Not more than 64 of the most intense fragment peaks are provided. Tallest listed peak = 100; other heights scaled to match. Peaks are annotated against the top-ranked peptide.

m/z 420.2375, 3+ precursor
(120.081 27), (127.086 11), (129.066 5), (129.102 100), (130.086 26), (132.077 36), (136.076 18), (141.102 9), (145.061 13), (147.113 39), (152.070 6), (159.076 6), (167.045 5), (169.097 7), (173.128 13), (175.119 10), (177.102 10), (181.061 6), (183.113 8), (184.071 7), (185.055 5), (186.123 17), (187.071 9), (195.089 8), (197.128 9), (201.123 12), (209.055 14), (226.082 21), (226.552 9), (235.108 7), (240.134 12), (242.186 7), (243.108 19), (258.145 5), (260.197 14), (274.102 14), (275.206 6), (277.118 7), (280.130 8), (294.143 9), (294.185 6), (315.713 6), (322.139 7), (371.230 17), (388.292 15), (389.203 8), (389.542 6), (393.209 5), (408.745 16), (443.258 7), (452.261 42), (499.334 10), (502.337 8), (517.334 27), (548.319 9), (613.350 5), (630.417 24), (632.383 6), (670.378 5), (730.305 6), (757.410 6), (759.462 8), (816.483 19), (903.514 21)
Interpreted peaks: [(129.102, "y1-H2O"), (130.086, "y1-NH3"), (147.113, "y1"), (226.082, "b2-NH3"), (240.134, "int LSG-H2O"), (242.186, "y2-H2O"), (243.108, "b2"), (258.145, "int LSG"), (260.197, "y2"), (274.102, "int SGE"), (315.713, "y5++"), (371.230, "y6-H2O++"), (388.292, "y3"), (408.745, "y7++"), (443.258, "y8-H2O++"), (452.261, "y8++"), (517.334, "y4"), (630.417, "y5"), (759.462, "y6"), (816.483, "y7"), (903.514, "y8")]
Best match: NQLSGEIEKLK
Confidence in the match: 0.99
Modified residues: none | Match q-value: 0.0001 | Measured neutral mass: 1257.691 Da | Residues the ladder does not order: N1-Q2

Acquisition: Sample source (organism): Fervidobacterium pennivorans DSM 9078. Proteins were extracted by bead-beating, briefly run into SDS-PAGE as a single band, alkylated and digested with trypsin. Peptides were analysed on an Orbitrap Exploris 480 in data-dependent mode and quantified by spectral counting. Sample conditions: strain: DSM 9078; genome: CP003260. The proteins underwent trypsin digestion. The instrument used was Orbitrap Exploris 480.